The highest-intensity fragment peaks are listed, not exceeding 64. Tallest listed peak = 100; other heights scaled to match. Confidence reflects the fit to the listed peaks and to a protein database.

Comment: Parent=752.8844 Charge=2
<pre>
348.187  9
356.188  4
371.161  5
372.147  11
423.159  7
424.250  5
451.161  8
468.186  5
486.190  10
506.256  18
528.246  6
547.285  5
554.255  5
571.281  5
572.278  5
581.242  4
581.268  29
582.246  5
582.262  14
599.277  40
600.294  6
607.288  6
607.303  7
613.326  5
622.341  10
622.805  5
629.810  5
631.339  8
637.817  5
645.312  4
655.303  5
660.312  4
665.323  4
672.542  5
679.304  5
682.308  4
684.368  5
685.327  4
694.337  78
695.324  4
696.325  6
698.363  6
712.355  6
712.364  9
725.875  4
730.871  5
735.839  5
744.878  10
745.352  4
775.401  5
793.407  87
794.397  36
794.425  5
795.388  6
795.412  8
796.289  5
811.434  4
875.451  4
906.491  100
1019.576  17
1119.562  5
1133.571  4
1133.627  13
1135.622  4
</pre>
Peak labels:
348.187 y4
372.147 b3
468.186 b4-H2O
486.190 b4
506.256 y6
571.281 a5
581.268 b5-H2O
582.246 b5-NH3
599.277 b5
607.303 y7
622.341 y13-H2O++
631.339 y13++
684.368 a6
694.337 y8
695.324 b6-NH3
712.364 b6
775.401 y9-H2O
793.407 y9
794.397 b7-NH3
811.434 b7
906.491 y10
1019.576 y11
1133.627 y12
Putative peptide: ENQNIIVSTGTGSGK
Reliability: 0.99
Other contenders: n/a
PTMs: none
Theoretical neutral mass: 1503.7529 Da
Mass error: +0.9 ppm
Neutral mass: 1503.754 Da

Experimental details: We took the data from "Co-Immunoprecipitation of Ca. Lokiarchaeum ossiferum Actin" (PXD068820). Sample from Candidatus Lokiarchaeum ossiferum. Experimental condition: material: formaldehyde-crosslinked cell lysate; treatment: anti-Lokiactin antibody pull-down; extract: immunoprecipitation, on-bead digest. The peptides come from proteins digested with trypsin. These spectra were measured on timsTOF HT.